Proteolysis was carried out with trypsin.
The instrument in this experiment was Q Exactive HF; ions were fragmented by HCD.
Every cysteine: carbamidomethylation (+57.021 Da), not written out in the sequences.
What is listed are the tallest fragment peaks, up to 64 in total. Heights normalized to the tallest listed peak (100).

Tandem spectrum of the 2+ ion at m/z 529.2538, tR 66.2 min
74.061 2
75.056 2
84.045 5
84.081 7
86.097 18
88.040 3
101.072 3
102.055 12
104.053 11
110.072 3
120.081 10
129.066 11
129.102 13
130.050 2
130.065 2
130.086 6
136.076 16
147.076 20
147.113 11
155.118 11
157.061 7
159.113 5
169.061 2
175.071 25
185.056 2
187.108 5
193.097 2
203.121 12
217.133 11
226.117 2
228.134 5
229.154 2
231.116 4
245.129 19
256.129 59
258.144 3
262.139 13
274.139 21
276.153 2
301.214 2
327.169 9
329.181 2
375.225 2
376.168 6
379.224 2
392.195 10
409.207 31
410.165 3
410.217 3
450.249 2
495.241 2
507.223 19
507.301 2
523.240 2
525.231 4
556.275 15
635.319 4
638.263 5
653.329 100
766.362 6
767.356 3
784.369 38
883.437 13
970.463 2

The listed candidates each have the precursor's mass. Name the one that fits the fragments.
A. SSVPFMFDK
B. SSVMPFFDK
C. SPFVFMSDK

Answer: B

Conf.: 99%
Ion assignments:
84.081 → imm K-NH3
88.040 → imm D
104.053 → imm M
120.081 → imm F
129.102 → y1-H2O+
130.086 → y1-NH3+
147.076 → a2+
147.113 → y1+
157.061 → b2-H2O+
159.113 → int. SV-CO
175.071 → b2+
187.108 → int. SV
203.121 → int. VM-CO
217.133 → int. PF-CO
231.116 → int. VM
245.129 → int. PF
256.129 → b3-H2O+
262.139 → y2+
274.139 → b3+
327.169 → y5++
376.168 → int. MPF
392.195 → int. PFF
409.207 → y3+
507.223 → int. PFFD
523.240 → int. MPFF
556.275 → y4+
635.319 → y5-H2O+
653.329 → y5+
766.362 → y6-H2O+
784.369 → y6+
883.437 → y7+
970.463 → y8+